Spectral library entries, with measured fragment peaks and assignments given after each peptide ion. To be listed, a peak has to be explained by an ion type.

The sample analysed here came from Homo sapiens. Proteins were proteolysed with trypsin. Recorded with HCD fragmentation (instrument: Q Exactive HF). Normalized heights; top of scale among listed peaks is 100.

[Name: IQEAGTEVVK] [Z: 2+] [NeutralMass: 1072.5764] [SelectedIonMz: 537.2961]
mz	Abundance	ion
832.449	100	y_8+
242.151	45	b_2+
703.405	44	y_7+
471.753	44	y_9-H2O++
129.102	32	y_1-H2O+
943.488	30	y_9-NH3+
147.112	26	y_1+
632.367	25	y_6+
814.436	22	y_8-H2O+
225.124	20	b_2-NH3+
246.182	14	y_2+
960.512	12	y_9+
371.197	12	b_3+
130.086	12	y_1-NH3+
345.249	12	y_3+
258.109	8	int QE
575.340	7	y_5+
387.186	6	int GTEV
474.291	5	y_4+
END
Estimated probability: 99%

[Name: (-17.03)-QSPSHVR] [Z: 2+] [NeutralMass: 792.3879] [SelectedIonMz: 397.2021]
mz	Abundance	ion
498.279	100	y_4+
110.070	79	H immonium
274.186	67	y_2+
175.118	64	y_1+
298.168	61	y_5++
411.247	53	y_3+
595.331	31	y_5+
171.075	25	a_2+
157.096	20	int SP-CO
249.642	13	y_4++
480.271	13	y_4-H2O+
388.193	11	prec-H2O++
257.158	10	y_2-NH3+
158.092	10	y_1-NH3+
185.090	10	int SP
394.214	9	y_3-NH3+
225.098	9	int SH
199.072	8	b_2+
278.116	7	b_3-H2O+
520.220	7	b_5+
289.162	6	y_5-H2O++
578.312	6	y_5-NH3+
324.167	6	int SHV
END
Estimated probability: 99%

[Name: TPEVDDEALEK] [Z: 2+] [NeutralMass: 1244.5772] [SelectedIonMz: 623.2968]
mz	Abundance	ion
572.774	100	y_10++
918.440	77	y_8+
1047.480	65	y_9+
819.373	64	y_7+
199.108	51	b_2+
227.103	39	int PE
171.113	35	a_2+
328.152	29	b_3+
276.156	19	y_2+
147.113	18	y_1+
704.347	18	y_6+
589.321	16	y_5+
460.278	15	y_4+
258.146	15	y_2-H2O+
389.241	14	y_3+
1029.471	14	y_9-H2O+
129.102	12	y_1-H2O+
431.143	11	int DDEA
1144.531	11	y_10+
326.171	10	int PEV
310.141	9	b_3-H2O+
130.086	8	y_1-NH3+
857.357	8	b_8+
563.770	8	y_10-H2O++
614.293	7	prec-H2O++
556.230	7	int PEVDD
427.219	7	b_4+
399.225	6	a_4+
786.318	5	b_7+
839.344	5	b_8-H2O+
316.115	4	int DEA
657.277	4	b_6+
181.097	4	b_2-H2O+
542.243	4	b_5+
360.106	4	int DDE
685.267	4	int PEVDDE
952.430	3	b_9-H2O+
429.196	3	int DEAL
639.271	3	b_6-H2O+
768.307	2	b_7-H2O+
829.358	2	a_8+
243.135	2	int LE
END
Estimated probability: 99%